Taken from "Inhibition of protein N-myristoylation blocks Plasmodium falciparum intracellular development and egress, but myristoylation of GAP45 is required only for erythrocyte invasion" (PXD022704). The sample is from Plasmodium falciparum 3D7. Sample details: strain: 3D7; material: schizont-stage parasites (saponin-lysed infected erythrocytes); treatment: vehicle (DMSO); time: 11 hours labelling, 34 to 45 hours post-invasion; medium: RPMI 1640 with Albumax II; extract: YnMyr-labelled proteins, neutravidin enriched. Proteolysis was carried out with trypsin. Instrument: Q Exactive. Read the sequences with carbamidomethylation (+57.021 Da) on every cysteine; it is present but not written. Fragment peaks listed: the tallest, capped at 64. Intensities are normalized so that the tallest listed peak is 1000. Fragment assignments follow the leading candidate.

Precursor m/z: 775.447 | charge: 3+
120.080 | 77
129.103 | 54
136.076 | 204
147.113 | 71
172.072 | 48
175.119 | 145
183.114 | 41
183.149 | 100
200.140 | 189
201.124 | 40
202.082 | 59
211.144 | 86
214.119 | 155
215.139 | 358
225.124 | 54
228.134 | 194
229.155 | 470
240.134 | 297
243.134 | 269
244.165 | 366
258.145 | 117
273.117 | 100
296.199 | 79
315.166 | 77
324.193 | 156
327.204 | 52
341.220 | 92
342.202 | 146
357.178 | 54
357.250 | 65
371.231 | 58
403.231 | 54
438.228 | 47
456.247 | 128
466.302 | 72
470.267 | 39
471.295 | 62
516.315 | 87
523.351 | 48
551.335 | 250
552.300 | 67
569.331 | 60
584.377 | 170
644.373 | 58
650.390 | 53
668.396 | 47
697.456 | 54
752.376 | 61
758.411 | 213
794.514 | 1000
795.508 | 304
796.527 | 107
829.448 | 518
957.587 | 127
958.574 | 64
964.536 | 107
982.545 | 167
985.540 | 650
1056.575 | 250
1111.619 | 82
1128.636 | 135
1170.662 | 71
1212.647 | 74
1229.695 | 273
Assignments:
y(1)-18 129.10
Y immonium 136.08
y(1) 147.11
int. GN 172.07
int. PI-28 183.15
int. NI-28 200.14
int. SN 202.08
int. PI 211.14
int. VN 214.12
a(2) 215.14
b(2)-18 225.12
int. NI 228.13
b(2) 243.13
y(2) 244.17
int. TGN 273.12
int. SNL 315.17
b(3)-18 324.19
int. LVN 327.20
int. NLL 341.22
b(3) 342.20
y(3) 357.25
b(4)-18 438.23
b(4) 456.25
y(4) 471.30
b(5)-17 552.30
b(5) 569.33
y(5) 584.38
b(6)-18 650.39
b(6) 668.40
y(6) 697.46
y(7) 794.51
y(8) 957.59
b(9)-18 964.54
b(9) 982.55
y(10)-17 1111.62
y(10) 1128.64
y(11)-17 1212.65
y(11) 1229.70
Putative IDs:
1. ELVNIVSNLLTGNYPILNLPK (99%)
Elemental formula: C107H178N26O31; Calculated monoisotopic mass: 2323.3151 Da; Explained intensity: 57%; Bond coverage: 16 of 20; Order taken from the database: E1-L2, S7-L9, G12-N13